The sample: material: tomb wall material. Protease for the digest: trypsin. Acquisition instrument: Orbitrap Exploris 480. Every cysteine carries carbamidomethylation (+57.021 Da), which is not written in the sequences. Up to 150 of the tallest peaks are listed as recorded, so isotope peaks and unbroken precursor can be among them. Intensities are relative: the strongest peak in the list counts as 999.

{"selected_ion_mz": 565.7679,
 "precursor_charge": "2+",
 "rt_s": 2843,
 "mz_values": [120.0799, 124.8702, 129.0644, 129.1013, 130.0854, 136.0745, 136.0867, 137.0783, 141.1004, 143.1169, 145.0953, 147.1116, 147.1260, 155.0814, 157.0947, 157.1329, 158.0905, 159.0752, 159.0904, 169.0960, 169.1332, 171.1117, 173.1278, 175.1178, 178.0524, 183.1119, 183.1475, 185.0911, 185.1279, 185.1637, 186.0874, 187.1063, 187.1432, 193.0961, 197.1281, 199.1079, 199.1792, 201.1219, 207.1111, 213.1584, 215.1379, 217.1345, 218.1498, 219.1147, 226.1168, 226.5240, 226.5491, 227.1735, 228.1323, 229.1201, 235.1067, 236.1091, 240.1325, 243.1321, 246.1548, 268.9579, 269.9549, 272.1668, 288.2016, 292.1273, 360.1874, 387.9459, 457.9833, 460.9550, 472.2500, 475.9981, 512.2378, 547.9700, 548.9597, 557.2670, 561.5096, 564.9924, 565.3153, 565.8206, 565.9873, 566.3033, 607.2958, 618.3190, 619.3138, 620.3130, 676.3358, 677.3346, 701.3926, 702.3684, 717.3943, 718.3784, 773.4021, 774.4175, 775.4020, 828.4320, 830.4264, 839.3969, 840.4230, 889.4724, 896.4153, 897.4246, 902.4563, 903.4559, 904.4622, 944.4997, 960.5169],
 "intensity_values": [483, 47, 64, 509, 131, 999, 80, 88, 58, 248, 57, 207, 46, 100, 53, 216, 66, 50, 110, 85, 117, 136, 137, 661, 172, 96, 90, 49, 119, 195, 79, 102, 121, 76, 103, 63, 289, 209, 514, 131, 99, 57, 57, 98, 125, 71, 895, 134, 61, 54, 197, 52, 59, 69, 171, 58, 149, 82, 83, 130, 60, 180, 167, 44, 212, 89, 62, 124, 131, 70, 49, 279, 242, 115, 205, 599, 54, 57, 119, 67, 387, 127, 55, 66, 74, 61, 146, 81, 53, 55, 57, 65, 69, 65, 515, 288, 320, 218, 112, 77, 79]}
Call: AYGYGFPEAR (99%)
Chemical formula: C53H71N13O15 | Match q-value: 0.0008 | Order not shown by the fragments: A1-Y2, P7-E8
Assignments: 175.1178 y1; 246.1548 y2; 472.2500 y4; 619.3138 y5; 676.3358 y6; 839.3969 y7; 896.4153 y8; 235.1067 b2; 292.1273 b3; 158.0905 y1-NH3; 207.1111 a2; 120.0799 F immonium; 136.0745 Y immonium; 137.0783 Y immonium iso1; 236.1091 b2 iso1; 620.3130 y5 iso1; 677.3346 y6 iso1; 897.4246 y8 iso1